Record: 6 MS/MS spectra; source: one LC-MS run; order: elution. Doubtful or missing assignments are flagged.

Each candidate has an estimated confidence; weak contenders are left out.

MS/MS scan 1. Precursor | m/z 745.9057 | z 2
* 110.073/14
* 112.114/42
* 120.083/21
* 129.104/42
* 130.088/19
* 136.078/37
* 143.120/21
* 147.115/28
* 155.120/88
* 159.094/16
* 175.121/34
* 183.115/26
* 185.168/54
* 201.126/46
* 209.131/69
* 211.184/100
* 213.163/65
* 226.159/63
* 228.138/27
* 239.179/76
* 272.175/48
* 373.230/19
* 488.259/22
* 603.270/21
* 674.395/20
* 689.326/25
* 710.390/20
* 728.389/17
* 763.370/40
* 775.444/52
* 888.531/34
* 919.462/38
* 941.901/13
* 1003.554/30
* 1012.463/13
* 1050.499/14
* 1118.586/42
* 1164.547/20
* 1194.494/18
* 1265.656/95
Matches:
1. [Delta:H(2)C(2)]-AKFDDITASLVER (80%)
Observed mass: 1489.797 Da
Fragment matches: y11 1265.656; b2-NH3 209.131; b2 226.159; y7 775.444; y10 1118.586; y1 175.121; y8 888.531; y9 1003.554; b4 488.259; immonium F 120.083; y6 674.395; b3 373.230

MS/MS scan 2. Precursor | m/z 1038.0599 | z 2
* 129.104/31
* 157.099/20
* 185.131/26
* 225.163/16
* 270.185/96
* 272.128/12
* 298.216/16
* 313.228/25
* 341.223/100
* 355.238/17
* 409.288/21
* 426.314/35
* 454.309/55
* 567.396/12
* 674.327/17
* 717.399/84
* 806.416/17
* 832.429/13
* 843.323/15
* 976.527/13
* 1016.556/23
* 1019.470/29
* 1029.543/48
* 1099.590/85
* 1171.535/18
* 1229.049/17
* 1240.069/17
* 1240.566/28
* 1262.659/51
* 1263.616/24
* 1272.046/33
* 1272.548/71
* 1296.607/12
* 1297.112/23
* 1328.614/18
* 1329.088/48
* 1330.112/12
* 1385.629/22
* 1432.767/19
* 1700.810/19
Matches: no reliable match
Observed mass: 2074.105 Da

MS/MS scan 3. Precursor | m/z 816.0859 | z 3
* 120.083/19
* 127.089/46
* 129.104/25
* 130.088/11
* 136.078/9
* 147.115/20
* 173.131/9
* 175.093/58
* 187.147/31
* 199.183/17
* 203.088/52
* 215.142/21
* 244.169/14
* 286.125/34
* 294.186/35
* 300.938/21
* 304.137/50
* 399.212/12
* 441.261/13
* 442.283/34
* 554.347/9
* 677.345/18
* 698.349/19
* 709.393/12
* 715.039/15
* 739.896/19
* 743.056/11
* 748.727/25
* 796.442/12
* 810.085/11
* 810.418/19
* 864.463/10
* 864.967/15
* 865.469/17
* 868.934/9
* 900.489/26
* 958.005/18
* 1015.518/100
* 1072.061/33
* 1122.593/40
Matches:
1. AMTLN[Deamidated]DAHIFVRPDQIAEEFK (99%)
Modified residues: deamidation on N5
Protein: Threonine--tRNA ligase (thrS, A0A2X0S0J4)
Location: 377-397
Observed mass: 2445.236 Da
Fragment matches: y17^2+ 1015.518; a2 175.093; b2 203.088; b3 304.137; y19^2+ 1122.593; y2 294.186; b3-H2O 286.125; y18^2+ 1072.061; internal-TL-CO 187.147; y15^2+ 900.489; y19^3+ 748.727; y1-H2O 129.104; internal-TL 215.142; y1 147.115; p-NH3^3+ 810.418; immonium F 120.083; y12^2+ 739.896; y16^2+ 958.005; b12-NH3^2+ 677.345; y14^2+ isotope 865.469; y18^3+ 715.039; y14^2+ 864.967; y13^2+ 796.442; b4-H2O 399.212; y1-NH3 130.088; p-H2O^3+ 810.085; y7 864.463

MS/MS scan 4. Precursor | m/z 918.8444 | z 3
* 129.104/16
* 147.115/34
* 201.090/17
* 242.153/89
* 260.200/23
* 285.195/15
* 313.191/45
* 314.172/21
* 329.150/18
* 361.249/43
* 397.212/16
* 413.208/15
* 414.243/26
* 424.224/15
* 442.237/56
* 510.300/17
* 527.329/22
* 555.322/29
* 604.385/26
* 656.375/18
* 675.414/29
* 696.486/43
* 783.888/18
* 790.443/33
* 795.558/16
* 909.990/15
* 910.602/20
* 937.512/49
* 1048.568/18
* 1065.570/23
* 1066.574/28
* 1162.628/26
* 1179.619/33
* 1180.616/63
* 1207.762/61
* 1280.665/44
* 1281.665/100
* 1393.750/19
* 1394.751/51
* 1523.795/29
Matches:
1. SKLIMTDSGGVQEEAPSLDVPVLVLR isolated at M+1 (40%)
Observed mass: 2753.511 Da (M+1 peak)
Fragment matches: b25-NH3^2+ 1281.665; y11 1207.762; y6 696.486; b5-H2O 555.322; y11^2+ 604.385; b6-H2O 656.375; y7 795.558

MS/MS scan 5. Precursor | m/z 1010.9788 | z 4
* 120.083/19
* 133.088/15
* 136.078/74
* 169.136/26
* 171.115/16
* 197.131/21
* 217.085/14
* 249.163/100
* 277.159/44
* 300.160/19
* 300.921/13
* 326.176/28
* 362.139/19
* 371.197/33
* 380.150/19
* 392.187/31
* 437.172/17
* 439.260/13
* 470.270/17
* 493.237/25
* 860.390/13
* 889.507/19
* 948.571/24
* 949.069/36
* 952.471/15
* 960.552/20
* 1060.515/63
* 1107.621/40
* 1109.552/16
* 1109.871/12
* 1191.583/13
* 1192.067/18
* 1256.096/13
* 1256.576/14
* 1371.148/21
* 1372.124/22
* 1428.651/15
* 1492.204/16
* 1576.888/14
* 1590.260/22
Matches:
1. LYDTYGFPVELTEEYAEDQGLKVDHEAFEIEM[Oxidation]NK isolated at M+2 (55%)
Observed mass: 4039.886 Da (M+2 peak)
Fragment matches: a2 249.163; immonium Y 136.078; y27^3+ 1060.515; b2 277.159; b3 392.187; internal-PVE 326.176; internal-PV-CO 169.136; b4 493.237; y27^2+ 1590.260; internal-PV 197.131; y23^2+ 1371.148; internal-YDT 380.150; internal-YDT-H2O 362.139; immonium F 120.083; internal-DTYG 437.172; internal-GL 171.115; y25^2+ 1492.204; y16^2+ 952.471; internal-DT 217.085; b7 860.390; y21^2+ 1256.096; internal-PVEL 439.260

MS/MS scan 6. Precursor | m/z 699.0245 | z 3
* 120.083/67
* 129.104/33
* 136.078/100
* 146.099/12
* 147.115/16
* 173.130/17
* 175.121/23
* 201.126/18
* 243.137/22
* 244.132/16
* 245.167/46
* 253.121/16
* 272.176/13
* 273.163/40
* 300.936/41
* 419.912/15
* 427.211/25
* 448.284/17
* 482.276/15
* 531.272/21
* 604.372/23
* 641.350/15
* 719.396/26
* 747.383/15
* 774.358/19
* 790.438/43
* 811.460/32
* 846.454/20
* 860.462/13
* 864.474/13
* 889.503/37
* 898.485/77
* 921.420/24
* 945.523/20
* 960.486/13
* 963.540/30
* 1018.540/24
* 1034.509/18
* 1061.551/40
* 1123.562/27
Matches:
1. [Carbamyl]-MDKIGADFLYSLGTLHDR (25%)
Observed mass: 2094.052 Da
Fragment matches: immonium Y 136.078; y8 898.485; immonium F 120.083; y9 1061.551; y7 811.460; y3 427.211; b8 921.420; y1 175.121; y9^2+ 531.272; b7 774.358; b9 1034.509; y5 641.350

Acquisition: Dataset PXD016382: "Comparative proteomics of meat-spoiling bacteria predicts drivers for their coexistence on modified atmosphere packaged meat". The proteins underwent trypsin digestion. The instrument in this experiment was Q Exactive HF-X; ions were fragmented by HCD.